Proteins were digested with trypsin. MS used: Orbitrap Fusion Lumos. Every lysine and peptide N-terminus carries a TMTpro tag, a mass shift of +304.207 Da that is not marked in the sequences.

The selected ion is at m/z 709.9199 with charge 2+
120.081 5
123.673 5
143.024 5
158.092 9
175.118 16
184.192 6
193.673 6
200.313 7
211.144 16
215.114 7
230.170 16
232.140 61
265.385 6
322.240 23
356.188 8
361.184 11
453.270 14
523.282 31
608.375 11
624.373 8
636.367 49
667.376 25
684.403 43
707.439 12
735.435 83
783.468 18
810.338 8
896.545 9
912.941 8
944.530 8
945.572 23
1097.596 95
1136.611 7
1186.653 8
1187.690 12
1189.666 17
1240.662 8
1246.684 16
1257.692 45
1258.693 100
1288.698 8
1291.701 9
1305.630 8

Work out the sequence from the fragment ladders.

The precursor at m/z 709.9199 with charge 2+ has a neutral mass of 1417.825 Da.

Starting from water plus a proton (19.018), the y series reads from the C-terminus:
y1 175.118: +156.100 = R
y2 232.140: +57.022 = G
y3 361.184: +129.044 = E
y? 684.403: +323.219 = an open gap
y? 783.468: +99.065 = V
y? 896.545: +113.077 = L/I
Taking the last y ion from MH+ leaves 522.29 = tentatively A + M(+15.99), or M + S, after taking off the terminal +304.21, order unknown

From the N-terminus, the b series, with one proton (1.007) as its origin:
b? 523.282: +522.275 = tentatively A + M(+15.99), or M + S, after taking off the terminal +304.21, order unknown
b? 636.367: +113.085 = L/I
b? 735.435: +99.068 = V
b? 945.572: +210.137 = tentatively L/I + P, order unknown
b? 1187.690: +242.118 = tentatively E + L/I, or N + Q, order unknown
The gap from the last b ion to the whole peptide (MH+, less water) is 213.13, which corresponds to tentatively G + R, order unknown

Across the two ladders, b 945.572 to the complement of y 361.184: 113.08 = L/I

The steps fix <522.275>LV<210.137>LEGR, where a mass stands for residues that they leave open. Mass does not tell L from I, so L stands for either.

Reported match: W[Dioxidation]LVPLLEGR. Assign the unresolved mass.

The gap of 522.275 is [TMTpro]-W[Dioxidation], calculated 522.276.
The gap of 210.137 is PL, calculated 210.137.
The whole peptide comes to 1417.825 Da, against 1417.825 measured.

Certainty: 90%
Assigned peaks:
- 158.092: y1-NH3
- 175.118: y1
- 211.144: internal PL
- 215.114: y2-NH3
- 232.140: y2
- 361.184: y3
- 453.270: internal PLLE
- 523.282: b1
- 608.375: a2
- 636.367: b2
- 667.376: y6-NH3
- 684.403: y6
- 707.439: a3
- 735.435: b3
- 783.468: y7
- 896.545: y8
- 945.572: b5
- 1187.690: b7